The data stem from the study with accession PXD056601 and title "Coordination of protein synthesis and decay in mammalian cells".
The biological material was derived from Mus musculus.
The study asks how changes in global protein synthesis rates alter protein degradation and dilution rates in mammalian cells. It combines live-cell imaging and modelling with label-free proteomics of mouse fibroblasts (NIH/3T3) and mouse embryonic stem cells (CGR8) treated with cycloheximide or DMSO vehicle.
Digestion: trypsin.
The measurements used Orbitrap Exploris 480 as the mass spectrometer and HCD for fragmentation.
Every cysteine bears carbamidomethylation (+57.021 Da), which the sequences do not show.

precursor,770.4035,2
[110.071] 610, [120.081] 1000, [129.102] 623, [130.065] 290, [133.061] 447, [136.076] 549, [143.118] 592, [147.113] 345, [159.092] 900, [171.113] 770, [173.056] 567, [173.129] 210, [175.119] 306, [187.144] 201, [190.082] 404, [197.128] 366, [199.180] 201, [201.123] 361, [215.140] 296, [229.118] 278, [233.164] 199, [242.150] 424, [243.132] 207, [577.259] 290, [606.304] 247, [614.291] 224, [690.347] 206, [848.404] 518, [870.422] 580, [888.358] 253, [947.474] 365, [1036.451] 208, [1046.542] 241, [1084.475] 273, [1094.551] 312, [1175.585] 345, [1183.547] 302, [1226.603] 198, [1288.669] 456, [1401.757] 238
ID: LTVENIGYQMLMK
Conf.: fairly high, 90%
Modified residues: none
Calculated mass: 1538.7837 Da
Error: +5.7 ppm
Cleavages seen: 4 of 12
Taxon: Mus musculus
Observed mass: 1538.792 Da
Stretches of unproven order: L1-T2, E4-I6, G7-M12
Assignments: y1-H2O at 129.102, y7 at 870.422, imm(Y) at 136.076, b2-H2O at 197.128, y1 at 147.113, b2 at 215.140, a2 at 187.144, y10 at 1226.603